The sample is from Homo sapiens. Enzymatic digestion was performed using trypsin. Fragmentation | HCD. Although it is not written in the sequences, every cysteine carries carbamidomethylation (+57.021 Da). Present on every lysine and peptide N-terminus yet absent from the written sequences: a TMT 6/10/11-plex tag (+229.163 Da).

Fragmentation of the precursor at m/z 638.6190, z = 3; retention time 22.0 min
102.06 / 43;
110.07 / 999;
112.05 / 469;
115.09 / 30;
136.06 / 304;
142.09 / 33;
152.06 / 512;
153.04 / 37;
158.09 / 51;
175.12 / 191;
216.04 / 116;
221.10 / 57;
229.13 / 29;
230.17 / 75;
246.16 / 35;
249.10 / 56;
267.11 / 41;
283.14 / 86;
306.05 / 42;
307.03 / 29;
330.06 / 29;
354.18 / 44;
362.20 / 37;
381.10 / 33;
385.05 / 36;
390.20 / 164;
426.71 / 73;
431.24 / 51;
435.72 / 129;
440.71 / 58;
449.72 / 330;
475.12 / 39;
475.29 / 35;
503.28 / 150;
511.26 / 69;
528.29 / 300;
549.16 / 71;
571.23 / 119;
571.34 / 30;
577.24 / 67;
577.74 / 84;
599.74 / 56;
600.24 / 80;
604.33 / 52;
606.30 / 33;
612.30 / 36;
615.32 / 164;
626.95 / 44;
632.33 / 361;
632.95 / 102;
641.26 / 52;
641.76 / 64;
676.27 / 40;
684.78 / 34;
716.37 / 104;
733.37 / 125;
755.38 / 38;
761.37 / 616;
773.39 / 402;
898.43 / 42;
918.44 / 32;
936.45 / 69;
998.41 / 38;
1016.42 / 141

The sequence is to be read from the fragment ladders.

The precursor ion at m/z 638.6190 carries charge 3+, so its neutral mass is 1912.835 Da.

The y-ion series, read from the C-terminus, with a start of 19.018 (water plus a proton):
y1 175.12: +156.10 = R
y2 246.16: +71.04 = A
y4 431.24: +185.08 = a gap (could be A + N, or G + Q, in either order)
y5 528.29: +97.05 = P
y6 615.32: +87.03 = S
y7 716.37: +101.05 = T
y8 773.39: +57.02 = G
y9 1016.42: +243.03 = Y(+79.97)
Delta (MH+ - last y): 897.42 = a gap of unknown composition

Stepping through the b ions from the N-terminus, beginning from a proton (1.007):
b1 390.20: +389.19 = C(+57.02) with the terminal +229.16
b2 503.28: +113.08 = L/I
b3 632.33: +129.05 = E
b4 761.37: +129.04 = E
b5 898.43: +137.06 = H

Sequence with mass gaps: CLEEHY[Phospho]GTSP[185.08]AR. Read L as L or I.

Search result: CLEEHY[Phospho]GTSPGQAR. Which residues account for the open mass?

The gap of 185.08 is GQ, calculated 185.080.
Calculated mass 1912.834 Da; observed 1912.835 Da.

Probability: 99%
What each peak is:
- 175.12: y1
- 246.16: y2
- 431.24: y4
- 528.29: y5
- 615.32: y6
- 716.37: y7
- 773.39: y8
- 1016.42: y9
- 577.24: y10²⁺
- 641.76: y11²⁺
- 390.20: b1
- 503.28: b2
- 632.33: b3
- 761.37: b4
- 898.43: b5
- 449.72: b5²⁺
- 571.23: b6²⁺
- 599.74: b7²⁺
- 158.09: y1-NH3
- 229.13: y2-NH3
- 511.26: y5-NH3
- 755.38: y8-H2O
- 998.41: y9-H2O
- 440.71: b5-H2O²⁺
- 641.26: b8-H2O²⁺
- 684.78: b9-H2O²⁺
- 362.20: a1
- 475.29: a2
- 604.33: a3
- 733.37: a4
- 249.10: internal EH-H2O
- 267.11: internal EH
- 283.14: internal PGQ
- 354.18: internal PGQA
- 381.10: internal HY[Phospho]
- 102.06: immonium E
- 110.07: immonium H
- 216.04: immonium Y(ph)
- 230.17: whole tag
- 577.74: y10²⁺ 13C
- 600.24: b7²⁺ 13C